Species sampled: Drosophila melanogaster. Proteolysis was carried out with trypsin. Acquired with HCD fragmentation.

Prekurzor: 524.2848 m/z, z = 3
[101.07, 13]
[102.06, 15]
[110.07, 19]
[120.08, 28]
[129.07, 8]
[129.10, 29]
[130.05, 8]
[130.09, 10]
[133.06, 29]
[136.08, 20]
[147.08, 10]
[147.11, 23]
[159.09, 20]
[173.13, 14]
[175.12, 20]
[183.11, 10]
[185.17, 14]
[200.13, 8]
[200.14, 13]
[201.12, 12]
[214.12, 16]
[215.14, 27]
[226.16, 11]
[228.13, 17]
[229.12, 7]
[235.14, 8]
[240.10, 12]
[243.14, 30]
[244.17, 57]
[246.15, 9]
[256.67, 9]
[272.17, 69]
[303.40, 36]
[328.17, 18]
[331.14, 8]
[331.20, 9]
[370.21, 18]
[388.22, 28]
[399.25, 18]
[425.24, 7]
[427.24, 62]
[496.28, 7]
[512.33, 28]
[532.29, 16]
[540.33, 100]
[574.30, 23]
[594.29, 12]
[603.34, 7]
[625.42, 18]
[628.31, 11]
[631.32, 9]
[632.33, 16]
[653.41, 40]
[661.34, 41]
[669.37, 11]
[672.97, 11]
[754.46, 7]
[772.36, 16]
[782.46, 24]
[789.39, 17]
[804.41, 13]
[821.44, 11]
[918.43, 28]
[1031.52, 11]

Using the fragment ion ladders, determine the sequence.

The uncharged mass of the precursor at m/z 524.2848 (3+) is 1569.833 Da.

We read the y series from the C-terminus, starting from water plus a proton (19.018):
y1 147.11: +128.09 = K
y2 244.17: +97.06 = P
y3 331.20: +87.03 = S
y4 388.22: +57.02 = G
y5 574.30: +186.08 = W
y6 661.34: +87.04 = S
y7 789.39: +128.05 = Q
y8 918.43: +129.04 = E
y9 1031.52: +113.09 = L/I
Spacing between the final y ion and MH+: 539.32 = an unread stretch

b series | from N-terminus | start H+ (1.007):
b? 328.17: +327.16 = an unread stretch
b? 427.24: +99.07 = V
b? 540.33: +113.09 = L/I
b? 653.41: +113.08 = L/I
b? 782.46: +129.05 = E

The steps fix <gap 327.16>VLLEQSWGSPK, where a mass stands for residues that they leave open. Mass does not tell L from I, so L stands for either.

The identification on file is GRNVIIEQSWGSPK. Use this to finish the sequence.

Gap 327.16 -> GRN (327.166)
Its calculated mass is 1569.826 Da, and the precursor gives 1569.833.

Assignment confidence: 99%
Ions assigned: y1 147.11, y2 244.17, y3 331.20, y4 388.22, y5 574.30, y6 661.34, y7 789.39, y8 918.43, y9 1031.52, b3 328.17, b4 427.24, b5 540.33, b6 653.41, b7 782.46, y1-H2O 129.10, y1-NH3 130.09, y2-H2O 226.16, y4-H2O 370.21, y7-NH3 772.36, a4 399.25, a5 512.33, a6 625.42, a7 754.46, int NV 214.12, int IE-CO 215.14, int IE 243.14, int SWG 331.14, imm. Q 101.07, imm. E 102.06, imm. W 159.09